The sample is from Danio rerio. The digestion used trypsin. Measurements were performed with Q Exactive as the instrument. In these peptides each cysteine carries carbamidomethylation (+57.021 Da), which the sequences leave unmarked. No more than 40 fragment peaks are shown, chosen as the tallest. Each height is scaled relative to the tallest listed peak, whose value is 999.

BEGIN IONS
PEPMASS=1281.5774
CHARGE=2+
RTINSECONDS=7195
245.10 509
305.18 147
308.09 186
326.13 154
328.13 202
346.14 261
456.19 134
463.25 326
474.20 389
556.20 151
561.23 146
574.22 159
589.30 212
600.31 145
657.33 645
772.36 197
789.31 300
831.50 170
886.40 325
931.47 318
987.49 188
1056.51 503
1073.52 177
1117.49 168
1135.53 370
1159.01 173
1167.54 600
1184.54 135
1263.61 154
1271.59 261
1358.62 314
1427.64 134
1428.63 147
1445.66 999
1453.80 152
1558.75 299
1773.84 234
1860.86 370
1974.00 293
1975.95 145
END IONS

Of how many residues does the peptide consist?
The peptide has 25 residues.

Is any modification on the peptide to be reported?
Yes, acetylation on the N-terminus and oxidation on M4.

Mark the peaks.
y15 at 1445.66, y7 at 657.33, y23²⁺ at 1167.54, int PM[Oxidation] at 245.10, y11 at 1056.51, int PM[Oxidation]TQ at 474.20, y23-CH4SO²⁺ at 1135.53, y19 at 1860.86, y5 at 463.25, y9 at 886.40, y14 at 1358.62, b7 at 789.31, y16 at 1558.75, int PM[Oxidation]T at 346.14, y13 at 1271.59, y18 at 1773.84, int PM[Oxidation]T-H2O at 328.13, y8 at 772.36, y23-NH3²⁺ at 1159.01, b10 at 1117.49, b5 at 574.22, b3 at 326.13, b5-H2O at 556.20, y15-NH3 at 1428.63, y3 at 305.18, int PM[Oxidation]TQS at 561.23, y6 at 600.31, y15-H2O at 1427.64

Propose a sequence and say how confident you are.
[Acetyl]-ADPM[Oxidation]TQSSQISSSQGLNDGHSAASK
Chance of being right: 0.99

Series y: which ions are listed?
y3, y5, y6, y7, y8, y9, y11, y13, y14, y15, y16, y18, y19 and y23.

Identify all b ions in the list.
b3, b5, b7 and b10.

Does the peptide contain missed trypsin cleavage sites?
Count: 0.